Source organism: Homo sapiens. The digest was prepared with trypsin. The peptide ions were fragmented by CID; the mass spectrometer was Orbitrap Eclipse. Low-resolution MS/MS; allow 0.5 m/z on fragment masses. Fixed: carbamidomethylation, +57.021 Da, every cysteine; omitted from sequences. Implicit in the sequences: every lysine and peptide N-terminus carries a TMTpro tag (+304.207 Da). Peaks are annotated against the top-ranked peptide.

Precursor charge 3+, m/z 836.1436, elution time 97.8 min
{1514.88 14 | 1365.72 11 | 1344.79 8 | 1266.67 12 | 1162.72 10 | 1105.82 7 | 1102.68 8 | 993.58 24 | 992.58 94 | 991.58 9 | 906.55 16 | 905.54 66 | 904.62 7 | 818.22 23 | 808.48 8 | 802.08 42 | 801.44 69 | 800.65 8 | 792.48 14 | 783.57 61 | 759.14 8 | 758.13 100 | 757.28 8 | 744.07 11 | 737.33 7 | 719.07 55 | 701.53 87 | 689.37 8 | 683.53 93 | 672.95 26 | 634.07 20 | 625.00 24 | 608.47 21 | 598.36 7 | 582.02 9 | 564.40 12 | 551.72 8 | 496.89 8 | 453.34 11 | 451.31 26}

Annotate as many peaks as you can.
{"451.31": "y(1) +K", "564.40": "y(2) +L", "808.48": "y(4) +DE", "905.54": "y(5) +P", "453.34": "y(5)++", "992.58": "y(6) +S", "496.89": "y(6)++", "1105.82": "y(7) +I", "1162.72": "y(8) +G", "582.02": "y(8)++", "1102.68": "b(7)", "608.47": "b(8)++ +L", "1344.79": "b(9) +E", "672.95": "b(9)++", "701.53": "b(10)++ +G", "1514.88": "b(11) +I", "758.13": "b(11)++", "801.44": "b(12)++ +S", "598.36": "b(3)-H2O", "792.48": "b(12)-H2O++", "906.55": "y(5) iso1", "993.58": "y(6) iso1"}

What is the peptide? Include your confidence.
LVVLDEELEGISPDELK (0.99)

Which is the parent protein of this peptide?
Glia maturation factor beta (GMFB, P60983), residues 42 to 58.

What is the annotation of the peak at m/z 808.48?
You are looking at y(4) at m/z 808.48, which corresponds to the last 4 residues (DELK), charge 1+.

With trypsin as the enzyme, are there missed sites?
There are none.